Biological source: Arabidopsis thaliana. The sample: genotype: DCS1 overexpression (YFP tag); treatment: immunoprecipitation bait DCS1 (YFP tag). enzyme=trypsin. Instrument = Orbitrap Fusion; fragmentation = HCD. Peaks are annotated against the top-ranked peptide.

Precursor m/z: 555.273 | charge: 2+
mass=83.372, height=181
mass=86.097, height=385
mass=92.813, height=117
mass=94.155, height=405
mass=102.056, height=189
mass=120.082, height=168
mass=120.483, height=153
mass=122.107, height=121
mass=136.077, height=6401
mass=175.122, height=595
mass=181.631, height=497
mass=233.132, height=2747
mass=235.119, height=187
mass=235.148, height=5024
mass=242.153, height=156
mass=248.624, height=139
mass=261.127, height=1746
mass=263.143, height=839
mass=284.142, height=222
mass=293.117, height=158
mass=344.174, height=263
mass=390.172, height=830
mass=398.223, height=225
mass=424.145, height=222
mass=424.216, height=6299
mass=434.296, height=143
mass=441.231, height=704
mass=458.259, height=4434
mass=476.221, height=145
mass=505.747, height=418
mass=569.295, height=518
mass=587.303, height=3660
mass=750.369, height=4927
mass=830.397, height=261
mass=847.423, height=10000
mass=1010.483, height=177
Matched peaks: 847.423 y6, 136.077 Imm-Y, 424.216 y6²⁺, 235.148 a2, 750.369 y5, 458.259 y3, 587.303 y4, 233.132 YP-CO internal, 261.127 YP internal, 263.143 b2, 390.172 PYE internal, 441.231 y3-NH3, 175.122 y1, 569.295 y4-H2O, 505.747 y7²⁺, 344.174 y2-NH3, 830.397 y6-NH3, 284.142 PW internal, 102.056 Imm-E, 1010.483 y7, 293.117 YE internal
Putative peptide: VYPYEPWR - 0.99
PTMs: none
Elemental formula: C55H72N12O13
Calculated monoisotopic mass: 1108.5342 Da
Matched intensity: 94%
Cleavages seen: 6 of 7
Protein: Omega-6 fatty acid desaturase, chloroplastic (FAD6, P46312)